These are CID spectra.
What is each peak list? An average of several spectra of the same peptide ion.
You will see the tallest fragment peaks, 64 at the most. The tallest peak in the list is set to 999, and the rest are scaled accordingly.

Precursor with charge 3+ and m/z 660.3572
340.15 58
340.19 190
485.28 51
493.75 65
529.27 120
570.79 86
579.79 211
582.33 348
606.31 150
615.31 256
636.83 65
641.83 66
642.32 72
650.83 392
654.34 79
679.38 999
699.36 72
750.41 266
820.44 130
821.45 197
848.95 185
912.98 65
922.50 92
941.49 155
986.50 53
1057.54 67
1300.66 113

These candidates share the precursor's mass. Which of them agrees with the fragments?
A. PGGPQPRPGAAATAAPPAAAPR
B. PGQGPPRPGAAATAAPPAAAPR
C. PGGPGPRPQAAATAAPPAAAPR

B.

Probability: 0.99
What each peak is: 340.15 = b4 | 340.19 = y7++ | 485.28 = y5 | 493.75 = b11++ | 529.27 = b12++ | 570.79 = b13-H2O++ | 579.79 = b13++ | 582.33 = y6 | 606.31 = b14-H2O++ | 615.31 = b14++ | 636.83 = y15-NH3++ | 641.83 = b15-H2O++ | 642.32 = b15-NH3++ | 650.83 = b15++ | 654.34 = p-H2O+++ | 679.38 = y7 | 699.36 = b16++ | 750.41 = y8 | 820.44 = y18++ | 821.45 = y9 | 848.95 = y19++ | 912.98 = y20++ | 922.50 = y10 | 941.49 = y21++ | 986.50 = b11 | 1057.54 = b12 | 1300.66 = b15